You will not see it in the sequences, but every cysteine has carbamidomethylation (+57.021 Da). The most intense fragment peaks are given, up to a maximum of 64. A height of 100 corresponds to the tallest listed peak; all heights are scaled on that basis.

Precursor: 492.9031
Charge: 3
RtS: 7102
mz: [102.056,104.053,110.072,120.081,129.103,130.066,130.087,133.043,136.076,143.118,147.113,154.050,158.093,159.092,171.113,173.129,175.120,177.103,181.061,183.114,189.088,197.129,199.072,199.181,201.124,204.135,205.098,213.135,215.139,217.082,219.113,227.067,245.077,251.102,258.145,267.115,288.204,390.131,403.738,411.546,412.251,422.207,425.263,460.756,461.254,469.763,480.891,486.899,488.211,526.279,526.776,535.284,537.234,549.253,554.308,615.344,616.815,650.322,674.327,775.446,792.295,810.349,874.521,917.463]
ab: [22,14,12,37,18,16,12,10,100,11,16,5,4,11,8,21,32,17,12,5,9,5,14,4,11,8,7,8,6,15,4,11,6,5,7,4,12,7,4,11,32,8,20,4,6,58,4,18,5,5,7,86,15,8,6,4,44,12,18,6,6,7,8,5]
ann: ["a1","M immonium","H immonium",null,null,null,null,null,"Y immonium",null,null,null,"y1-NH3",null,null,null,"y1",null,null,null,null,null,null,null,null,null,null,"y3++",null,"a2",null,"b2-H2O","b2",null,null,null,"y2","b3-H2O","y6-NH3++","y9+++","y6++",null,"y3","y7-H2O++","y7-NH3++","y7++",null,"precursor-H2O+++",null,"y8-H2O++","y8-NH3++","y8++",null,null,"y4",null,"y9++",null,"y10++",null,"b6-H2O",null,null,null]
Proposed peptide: EDYMDRLEHLR
Probability correct: 0.99
Next best: none close
PTMs: none; Intensity explained: 61%; Precursor neutral mass: 1475.687 Da; Stretches of unproven order: R6-L7

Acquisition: The biological source of the sample is Homo sapiens. The sample: material: colorectal tissue, microdissected cells (FFPE); clinical group: adenoma. Proteins were digested with trypsin. Ions fragmented via HCD.